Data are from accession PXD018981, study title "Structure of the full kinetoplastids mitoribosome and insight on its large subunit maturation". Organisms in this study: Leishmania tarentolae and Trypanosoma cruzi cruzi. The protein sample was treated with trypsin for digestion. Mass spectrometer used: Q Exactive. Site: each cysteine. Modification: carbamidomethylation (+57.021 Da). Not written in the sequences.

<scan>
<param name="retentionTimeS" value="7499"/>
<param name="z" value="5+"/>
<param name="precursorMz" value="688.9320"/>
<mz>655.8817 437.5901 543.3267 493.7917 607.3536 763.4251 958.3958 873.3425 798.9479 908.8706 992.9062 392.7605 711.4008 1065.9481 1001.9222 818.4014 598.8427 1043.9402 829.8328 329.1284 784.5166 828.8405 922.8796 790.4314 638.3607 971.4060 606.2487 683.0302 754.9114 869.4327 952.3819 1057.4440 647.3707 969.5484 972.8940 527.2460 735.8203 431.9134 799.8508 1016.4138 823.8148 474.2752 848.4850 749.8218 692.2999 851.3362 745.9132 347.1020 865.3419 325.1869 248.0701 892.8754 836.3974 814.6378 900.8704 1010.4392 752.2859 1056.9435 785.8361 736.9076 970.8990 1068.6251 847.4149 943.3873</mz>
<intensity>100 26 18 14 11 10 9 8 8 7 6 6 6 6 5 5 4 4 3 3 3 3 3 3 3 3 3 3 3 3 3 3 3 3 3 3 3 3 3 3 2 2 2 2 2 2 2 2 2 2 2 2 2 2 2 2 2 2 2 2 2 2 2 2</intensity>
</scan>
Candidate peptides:
1. VSCADCPTPYAKDLEVASQPQVSDVLAVARR, carrying a calcium ion in place of two protons (+37.947 Da) at an undetermined site | toss-up
Precursor neutral mass: 3439.624 Da
Peak identities: 248.0701 -> SC internal | 325.1869 -> PQV internal | 329.1284 -> b3-H2O | 392.7605 -> y7 2+ | 437.5901 -> y12 3+ | 493.7917 -> y9 2+ | 527.2460 -> PQVSD internal | 543.3267 -> y10 2+ | 598.8427 -> y11-NH3 2+ | 607.3536 -> y11 2+ | 647.3707 -> y12-NH3 2+ | 655.8817 -> y12 2+ | 711.4008 -> y13-NH3 2+ | 752.2859 -> b13 2+ | 754.9114 -> y14-NH3 2+ | 763.4251 -> y14 2+ | 784.5166 -> y7 | 790.4314 -> y15-NH3 2+ | 798.9479 -> y15 2+ | 848.4850 -> y16 2+ | 873.3425 -> b15 2+ | 922.8796 -> b16 2+ | 958.3958 -> b17 2+ | 969.5484 -> y18 2+ | 992.9062 -> b18-H2O 2+ | 1001.9222 -> b18 2+ | 1056.9435 -> b19-H2O 2+ | 1057.4440 -> b19-NH3 2+ | 1065.9481 -> b19 2+ | 1068.6251 -> y10-NH3